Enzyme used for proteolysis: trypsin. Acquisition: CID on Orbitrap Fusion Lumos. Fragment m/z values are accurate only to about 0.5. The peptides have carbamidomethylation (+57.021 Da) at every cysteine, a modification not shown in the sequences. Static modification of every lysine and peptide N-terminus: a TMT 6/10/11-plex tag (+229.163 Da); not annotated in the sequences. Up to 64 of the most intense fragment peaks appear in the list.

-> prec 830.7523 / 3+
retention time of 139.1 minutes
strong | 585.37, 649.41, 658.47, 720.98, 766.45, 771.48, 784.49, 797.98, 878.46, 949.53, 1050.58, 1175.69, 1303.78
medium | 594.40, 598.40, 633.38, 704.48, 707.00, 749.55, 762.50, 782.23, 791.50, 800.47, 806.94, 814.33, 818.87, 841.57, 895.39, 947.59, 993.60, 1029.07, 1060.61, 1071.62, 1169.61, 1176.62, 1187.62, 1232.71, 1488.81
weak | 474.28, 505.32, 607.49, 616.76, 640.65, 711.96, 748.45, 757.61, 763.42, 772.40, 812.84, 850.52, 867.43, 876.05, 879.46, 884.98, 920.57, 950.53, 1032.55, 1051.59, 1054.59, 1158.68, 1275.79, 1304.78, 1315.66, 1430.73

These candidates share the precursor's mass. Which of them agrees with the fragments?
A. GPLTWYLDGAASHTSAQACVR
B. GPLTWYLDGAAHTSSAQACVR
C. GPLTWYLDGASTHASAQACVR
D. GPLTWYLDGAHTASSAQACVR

Which one? D, GPLTWYLDGAHTASSAQACVR. How many b and y ions match? 21 for A, 23 for B, 21 for C and 27 for D.

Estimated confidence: 99%
Assigned peaks: y4 (505.32); y5 (633.38); y6 (704.48); y7 (791.50); y8 (878.46); y9 (949.53); y10 (1050.58); y11 (1187.62); y11++ (594.40); y13 (1315.66); y13++ (658.47); y14 (1430.73); b4 (598.40); b5 (784.49); b6 (947.59); b6++ (474.28); b7 (1060.61); b8 (1175.69); b9 (1232.71); b10 (1303.78); b11++ (720.98); b12++ (771.48); b13++ (806.94); b14++ (850.52); b17++ (993.60); b18++ (1029.07); b20++ (1158.68); y10-H2O (1032.55); y11-H2O (1169.61); y11-H2O++ (585.37); y13-H2O++ (649.41); y14-H2O++ (707.00); b5-H2O (766.45); b11-H2O++ (711.96); b12-H2O++ (762.50); b13-H2O++ (797.98); b14-H2O++ (841.57); b15-H2O++ (884.98); b16-H2O++ (920.57); y8 M+1 (879.46); y9 M+1 (950.53); y10 M+1 (1051.59); b8 M+1 (1176.62); b10 M+1 (1304.78)